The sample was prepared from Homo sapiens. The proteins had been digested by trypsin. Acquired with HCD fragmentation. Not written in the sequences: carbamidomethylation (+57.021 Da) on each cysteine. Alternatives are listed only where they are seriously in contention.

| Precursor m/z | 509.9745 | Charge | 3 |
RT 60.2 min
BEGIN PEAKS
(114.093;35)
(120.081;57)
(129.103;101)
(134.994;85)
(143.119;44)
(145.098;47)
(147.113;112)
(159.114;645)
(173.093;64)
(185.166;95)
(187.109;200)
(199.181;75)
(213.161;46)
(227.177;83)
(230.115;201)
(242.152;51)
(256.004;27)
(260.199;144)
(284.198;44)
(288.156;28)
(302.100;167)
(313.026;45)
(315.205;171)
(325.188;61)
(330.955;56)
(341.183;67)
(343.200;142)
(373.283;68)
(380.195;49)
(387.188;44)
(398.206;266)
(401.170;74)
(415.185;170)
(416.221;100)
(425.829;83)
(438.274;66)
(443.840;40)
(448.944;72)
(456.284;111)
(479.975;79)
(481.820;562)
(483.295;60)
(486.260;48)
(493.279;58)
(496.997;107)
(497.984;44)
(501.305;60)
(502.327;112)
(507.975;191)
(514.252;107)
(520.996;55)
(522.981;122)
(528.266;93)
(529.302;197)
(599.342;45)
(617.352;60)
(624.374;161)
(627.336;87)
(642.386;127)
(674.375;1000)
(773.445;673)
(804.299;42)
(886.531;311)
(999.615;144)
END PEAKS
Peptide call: SVTAGIIIVGDEILK
Chance of being right: 99%
Modified residues: none
Formula: C69H122N16O22
Theoretical neutral mass: 1526.8920 Da
Share of listed intensity explained: 69%
Bond coverage: 12 of 14
Order taken from the database: S1-V2, A4-G5
Interpreted peaks: y1-18 at 129.103 | internal TA-28 at 145.098 | y1 at 147.113 | a2 at 159.114 | internal TA at 173.093 | internal IV-28 at 185.166 | b2 at 187.109 | internal II-28 at 199.181 | internal IV at 213.161 | internal II at 227.177 | internal TAG at 230.115 | internal AGI at 242.152 | y2 at 260.199 | internal GII at 284.198 | b3 at 288.156 | internal GDE at 302.100 | b4-18 at 341.183 | internal TAGI at 343.200 | y3 at 373.283 | b5-18 at 398.206 | internal VGDE at 401.170 | internal GDEI at 415.185 | b5 at 416.221 | a6 at 501.305 | y4 at 502.327 | b6 at 529.302 | y5-18 at 599.342 | y5 at 617.352 | b7-18 at 624.374 | b7 at 642.386 | y6 at 674.375 | y7 at 773.445 | y8 at 886.531 | y9 at 999.615